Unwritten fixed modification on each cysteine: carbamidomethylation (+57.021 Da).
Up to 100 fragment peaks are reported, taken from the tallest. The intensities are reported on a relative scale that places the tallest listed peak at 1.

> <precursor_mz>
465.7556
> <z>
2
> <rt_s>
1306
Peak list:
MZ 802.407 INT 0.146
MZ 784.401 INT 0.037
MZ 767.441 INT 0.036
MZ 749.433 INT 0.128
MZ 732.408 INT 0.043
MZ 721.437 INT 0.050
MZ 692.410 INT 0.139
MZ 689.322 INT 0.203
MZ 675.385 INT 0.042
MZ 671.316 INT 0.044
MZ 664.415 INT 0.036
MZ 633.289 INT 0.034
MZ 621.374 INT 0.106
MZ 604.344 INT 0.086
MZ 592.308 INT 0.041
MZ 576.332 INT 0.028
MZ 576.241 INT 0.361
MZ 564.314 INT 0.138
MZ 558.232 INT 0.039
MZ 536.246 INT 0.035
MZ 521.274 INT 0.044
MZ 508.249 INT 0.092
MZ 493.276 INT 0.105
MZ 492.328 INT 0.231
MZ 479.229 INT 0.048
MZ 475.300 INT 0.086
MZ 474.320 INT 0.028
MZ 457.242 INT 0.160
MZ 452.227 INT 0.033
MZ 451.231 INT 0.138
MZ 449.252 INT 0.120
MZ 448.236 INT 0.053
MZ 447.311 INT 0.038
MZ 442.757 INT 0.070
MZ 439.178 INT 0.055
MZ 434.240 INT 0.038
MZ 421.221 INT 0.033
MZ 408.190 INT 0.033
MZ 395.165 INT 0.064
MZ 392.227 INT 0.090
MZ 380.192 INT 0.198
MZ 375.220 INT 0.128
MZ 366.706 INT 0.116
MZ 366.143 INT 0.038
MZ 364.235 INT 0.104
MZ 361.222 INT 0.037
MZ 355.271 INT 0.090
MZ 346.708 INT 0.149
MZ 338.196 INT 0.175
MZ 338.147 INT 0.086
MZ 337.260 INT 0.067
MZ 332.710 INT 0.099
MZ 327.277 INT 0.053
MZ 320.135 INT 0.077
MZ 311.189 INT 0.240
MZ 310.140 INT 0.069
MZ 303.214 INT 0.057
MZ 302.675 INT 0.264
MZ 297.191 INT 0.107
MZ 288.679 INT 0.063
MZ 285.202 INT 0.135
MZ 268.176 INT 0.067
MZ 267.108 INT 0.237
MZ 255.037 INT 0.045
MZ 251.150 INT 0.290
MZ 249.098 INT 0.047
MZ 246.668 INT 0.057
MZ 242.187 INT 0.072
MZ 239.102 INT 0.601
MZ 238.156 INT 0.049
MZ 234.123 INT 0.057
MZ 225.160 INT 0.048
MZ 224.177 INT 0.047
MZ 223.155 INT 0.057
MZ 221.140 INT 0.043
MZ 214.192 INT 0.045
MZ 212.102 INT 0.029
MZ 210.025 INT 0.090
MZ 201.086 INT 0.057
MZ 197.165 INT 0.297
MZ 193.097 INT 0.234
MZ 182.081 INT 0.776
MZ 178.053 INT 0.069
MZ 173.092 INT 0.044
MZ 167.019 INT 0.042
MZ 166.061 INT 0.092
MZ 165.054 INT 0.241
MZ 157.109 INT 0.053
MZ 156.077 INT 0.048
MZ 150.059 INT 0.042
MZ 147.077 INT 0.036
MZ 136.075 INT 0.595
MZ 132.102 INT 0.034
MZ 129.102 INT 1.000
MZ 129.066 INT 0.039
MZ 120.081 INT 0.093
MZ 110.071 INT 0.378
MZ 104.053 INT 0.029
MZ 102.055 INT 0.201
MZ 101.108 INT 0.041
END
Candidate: KIIHEAGY - 99%
Calculated mass: 929.4971 Da; Matched intensity: 65%; Bonds covered: 7 of 7; Measured neutral mass: 929.497 Da; Peptide ends: one end was not made by the enzyme; Order taken from the database: none
Annotated peaks:
182.081	y1
239.102	y2
136.075	immonium Y
110.071	immonium H
576.241	y5
251.150	IH internal
302.675	b5-NH3++
311.189	b5++
267.108	HE internal
492.328	b4
689.322	y6
102.055	immonium E
380.192	IHE internal
338.196	b6-NH3++
457.242	p-NH3++
346.708	b6++
802.407	y7
692.410	b6
451.231	IHEA internal
375.220	b7++
749.433	b7
366.706	b7-NH3++
621.374	b5
493.276	IIHE internal
364.235	IIH internal
355.271	b3
604.344	b5-NH3
475.300	b4-NH3
338.147	HEA internal
320.135	HEA-H2O internal
242.187	b2
310.140	y3
337.260	b3-H2O
395.165	HEAG internal
223.155	IH-CO internal
201.086	EA internal
246.668	b4++
439.178	y4
327.277	a3
721.437	a7
238.156	b4-NH3++
225.160	b2-NH3
249.098	HE-H2O internal
224.177	b2-H2O
214.192	a2
173.092	EA-CO internal
671.316	y6-H2O
732.408	b7-NH3
675.385	b6-NH3
101.108	a1
129.066	AG internal
558.232	y5-H2O
784.401	y7-H2O
664.415	a6
474.320	b4-H2O

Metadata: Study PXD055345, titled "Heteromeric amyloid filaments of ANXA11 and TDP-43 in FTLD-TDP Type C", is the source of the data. The sample was obtained from Homo sapiens. The sample: material: prefrontal cortex, sarkosyl-insoluble filament extract; clinical group: FTLD-TDP type C; extract: sarkosyl-insoluble, chymotrypsin digest; fraction: 1. Peptides were produced with chymotrypsin as the protease. The spectra come from Q Exactive Plus, and fragmentation was by HCD.